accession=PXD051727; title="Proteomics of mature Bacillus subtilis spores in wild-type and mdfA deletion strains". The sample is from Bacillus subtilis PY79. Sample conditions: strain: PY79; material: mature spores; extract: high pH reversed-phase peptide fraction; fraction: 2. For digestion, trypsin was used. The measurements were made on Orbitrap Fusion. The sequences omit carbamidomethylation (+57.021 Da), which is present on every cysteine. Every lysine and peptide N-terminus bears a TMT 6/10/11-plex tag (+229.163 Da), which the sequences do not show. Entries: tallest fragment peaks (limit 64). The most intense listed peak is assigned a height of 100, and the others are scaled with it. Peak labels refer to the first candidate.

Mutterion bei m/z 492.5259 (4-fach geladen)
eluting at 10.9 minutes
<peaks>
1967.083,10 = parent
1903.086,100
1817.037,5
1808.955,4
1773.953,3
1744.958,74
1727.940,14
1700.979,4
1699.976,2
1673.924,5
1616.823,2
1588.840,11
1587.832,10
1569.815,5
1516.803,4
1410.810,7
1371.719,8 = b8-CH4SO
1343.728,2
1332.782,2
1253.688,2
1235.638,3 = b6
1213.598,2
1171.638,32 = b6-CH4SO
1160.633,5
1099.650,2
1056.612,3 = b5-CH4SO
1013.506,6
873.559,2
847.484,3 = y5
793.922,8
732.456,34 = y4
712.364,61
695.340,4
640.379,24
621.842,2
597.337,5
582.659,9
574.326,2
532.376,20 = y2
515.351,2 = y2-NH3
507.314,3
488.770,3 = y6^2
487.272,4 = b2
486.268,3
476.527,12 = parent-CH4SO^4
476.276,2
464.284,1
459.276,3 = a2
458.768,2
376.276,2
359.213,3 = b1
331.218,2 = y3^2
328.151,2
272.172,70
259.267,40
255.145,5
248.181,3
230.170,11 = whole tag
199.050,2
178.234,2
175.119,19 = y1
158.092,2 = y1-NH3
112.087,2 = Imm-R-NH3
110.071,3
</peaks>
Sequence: EQM[+15.9949]KEDAEKR
Confidence: 0.90
PTMs: oxidation on M3 | Elemental formula: C74[13C]12H146N19[15N]3O27S | Cleavages seen: 8 of 9 | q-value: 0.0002 | From protein: Trigger factor (tig, P80698) | Organism: Bacillus subtilis | Precursor neutral mass: 1966.074 Da | Order taken from the database: M3-K4